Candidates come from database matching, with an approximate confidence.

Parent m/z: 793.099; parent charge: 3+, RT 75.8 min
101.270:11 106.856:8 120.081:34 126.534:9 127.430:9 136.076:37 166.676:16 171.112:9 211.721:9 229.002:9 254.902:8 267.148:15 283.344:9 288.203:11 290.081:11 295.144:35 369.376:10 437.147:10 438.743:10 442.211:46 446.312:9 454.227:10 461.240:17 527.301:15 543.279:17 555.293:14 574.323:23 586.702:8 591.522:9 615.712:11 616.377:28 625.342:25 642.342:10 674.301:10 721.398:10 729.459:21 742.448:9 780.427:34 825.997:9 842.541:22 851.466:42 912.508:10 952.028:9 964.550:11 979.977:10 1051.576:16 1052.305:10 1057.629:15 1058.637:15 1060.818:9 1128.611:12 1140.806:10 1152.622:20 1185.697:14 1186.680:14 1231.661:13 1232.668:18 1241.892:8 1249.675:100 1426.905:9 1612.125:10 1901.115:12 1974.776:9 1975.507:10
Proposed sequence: FFFIPLSYLPTSLADYILTR
Estimated probability: 90%
Not ruled out: n/a
Molecular formula: C118H173N23O29; Bonds covered: 9 of 19; From protein: 17-beta-hydroxysteroid dehydrogenase type 6 (HSD17B6, O14756); Protein positions: 289-308; Residues the ladder does not order: P5-L9, D15-R20
Peak labels:
- Imm-F, 120.08
- Imm-Y, 136.08
- a2, 267.15
- b2, 295.14
- b3, 442.21
- internal-PLSY, 461.24
- a4, 527.30
- b4, 555.29
- internal-PLSYL, 574.32
- y11²⁺, 625.34
- y6, 780.43
- y7, 851.47
- y8, 964.55
- y9, 1051.58
- b9, 1128.61
- y10, 1152.62
- y11-H2O, 1231.66
- y11-H2O 13C, 1232.67
- y11, 1249.68
Another precursor seems to contribute: VDASVAVFC[Carbamidomethyl]EIQNTLINTLIR/3 at m/z 792.76, with y2 288.20, b6 543.28, y5 616.38, b7 642.34, y6 729.46, y7 842.54, y9 1057.63, y10 1185.70

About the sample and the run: The origin of the sample is Homo sapiens. Sample conditions: clinical group: histologically normal; time: adult; material: liver; extract: SDS-PAGE gel protein fractionation; method: gel fractionation, LTQ Orbitrap Velos; fraction: 08. Proteolytic enzyme: trypsin. Fragmentation: HCD.